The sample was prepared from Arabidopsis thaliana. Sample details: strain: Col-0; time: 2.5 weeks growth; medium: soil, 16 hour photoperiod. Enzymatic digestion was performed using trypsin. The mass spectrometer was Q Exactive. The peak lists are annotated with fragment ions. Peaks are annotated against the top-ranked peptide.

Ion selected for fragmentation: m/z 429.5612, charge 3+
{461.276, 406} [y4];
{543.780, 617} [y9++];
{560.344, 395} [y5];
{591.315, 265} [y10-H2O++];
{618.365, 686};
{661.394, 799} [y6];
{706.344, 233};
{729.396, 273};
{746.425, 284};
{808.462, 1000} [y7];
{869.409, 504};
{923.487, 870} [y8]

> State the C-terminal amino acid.
That is lysine (K).

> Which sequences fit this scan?
- SLYDFTVKDAK - very high

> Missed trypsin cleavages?
Missed sites: 1, after K8.

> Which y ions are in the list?
y4, y5, y6, y7, y8 and y9.

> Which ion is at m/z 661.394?
m/z 661.394 = y6; the last 6 residues (TVKDAK), charge 1+.

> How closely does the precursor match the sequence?
The calculated m/z is 429.5591, so the error is +4.9 ppm.